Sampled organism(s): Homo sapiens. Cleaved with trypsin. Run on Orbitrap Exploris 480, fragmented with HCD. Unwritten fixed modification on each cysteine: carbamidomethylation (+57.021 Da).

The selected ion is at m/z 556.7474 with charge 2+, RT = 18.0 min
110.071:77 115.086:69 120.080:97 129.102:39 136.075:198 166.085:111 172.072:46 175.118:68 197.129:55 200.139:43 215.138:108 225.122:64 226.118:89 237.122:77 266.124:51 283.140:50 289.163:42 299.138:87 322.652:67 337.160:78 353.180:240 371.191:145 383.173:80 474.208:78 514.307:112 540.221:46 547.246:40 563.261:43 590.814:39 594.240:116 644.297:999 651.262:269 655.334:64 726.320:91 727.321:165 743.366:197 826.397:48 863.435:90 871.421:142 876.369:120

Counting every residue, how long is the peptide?
The peptide is 10 residues long.

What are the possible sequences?
#1 HQAPCGPQAF [99%]

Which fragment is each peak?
{"166.085": "y1", "237.122": "y2", "266.124": "b2", "337.160": "b3", "594.240": "b5", "651.262": "b6", "876.369": "b8", "474.208": "b9++", "283.140": "int GPQ", "540.221": "int PCGPQ", "110.071": "imm H", "120.080": "imm F"}

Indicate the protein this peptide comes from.
Glutathione hydrolase 5 proenzyme (GGT5, P36269), residues 32 to 41.

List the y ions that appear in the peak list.
y1 and y2.